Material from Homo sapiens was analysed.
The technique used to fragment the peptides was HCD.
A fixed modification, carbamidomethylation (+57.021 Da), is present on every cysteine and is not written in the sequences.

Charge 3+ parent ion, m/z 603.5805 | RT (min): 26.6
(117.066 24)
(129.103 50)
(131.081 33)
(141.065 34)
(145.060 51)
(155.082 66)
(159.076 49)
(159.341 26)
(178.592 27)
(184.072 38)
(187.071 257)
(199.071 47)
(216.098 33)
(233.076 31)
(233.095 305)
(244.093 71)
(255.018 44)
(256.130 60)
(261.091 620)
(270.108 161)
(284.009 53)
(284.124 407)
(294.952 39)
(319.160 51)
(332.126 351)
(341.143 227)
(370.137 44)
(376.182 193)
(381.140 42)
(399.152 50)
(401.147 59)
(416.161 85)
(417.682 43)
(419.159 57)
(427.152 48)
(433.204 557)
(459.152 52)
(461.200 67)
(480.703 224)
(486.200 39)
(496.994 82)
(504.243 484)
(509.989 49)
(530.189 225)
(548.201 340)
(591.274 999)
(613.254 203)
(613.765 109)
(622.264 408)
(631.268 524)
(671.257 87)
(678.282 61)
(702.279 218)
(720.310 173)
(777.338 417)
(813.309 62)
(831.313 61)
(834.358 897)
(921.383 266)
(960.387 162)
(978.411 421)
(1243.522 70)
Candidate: MEASEPGEGSGGESAGGGDK, very high
PTMs: none
Elemental formula: C69H109N21O34S
Calculated monoisotopic mass: 1807.7167 Da
Precursor mass error: +1.7 ppm
Explained intensity: 87%
Source protein: Coiled-coil domain-containing protein 107 (CCDC107, Q8WV48)
Protein positions: 169-188
Observed mass: 1807.720 Da
Order taken from the database: M1-E2, P6-G7, G18-K20
Identified fragments:
(117.066 24) int. GS-CO
(129.103 50) y1-H2O
(131.081 33) int. AS-CO
(141.065 34) int. AS-H2O
(145.060 51) int. GS
(155.082 66) int. PG
(159.076 49) int. AS
(159.341 26) ?
(178.592 27) ?
(184.072 38) ?
(187.071 257) int. GE
(199.071 47) ?
(216.098 33) int. SAG
(233.076 31) ?
(233.095 305) a2
(244.093 71) int. GEG
(255.018 44) ?
(256.130 60) ?
(261.091 620) b2
(270.108 161) ?
(284.009 53) ?
(284.124 407) int. EPG
(294.952 39) ?
(319.160 51) y3
(332.126 351) b3
(341.143 227) int. PGEG
(370.137 44) ?
(376.182 193) y4
(381.140 42) ?
(399.152 50) ?
(401.147 59) b4-H2O
(416.161 85) ?
(417.682 43) y10^2+
(419.159 57) b4
(427.152 48) ?
(433.204 557) y5
(459.152 52) ?
(461.200 67) y11^2+
(480.703 224) y12-H2O^2+
(486.200 39) ?
(496.994 82) ?
(504.243 484) y6
(509.989 49) ?
(530.189 225) b5-H2O
(548.201 340) b5
(591.274 999) y7
(613.254 203) ?
(613.765 109) ?
(622.264 408) y15-H2O^2+
(631.268 524) y15^2+
(671.257 87) ?
(678.282 61) ?
(702.279 218) b7
(720.310 173) y8
(777.338 417) y9
(813.309 62) b8-H2O
(831.313 61) b8
(834.358 897) y10
(921.383 266) y11
(960.387 162) y12-H2O
(978.411 421) y12
(1243.522 70) y15-H2O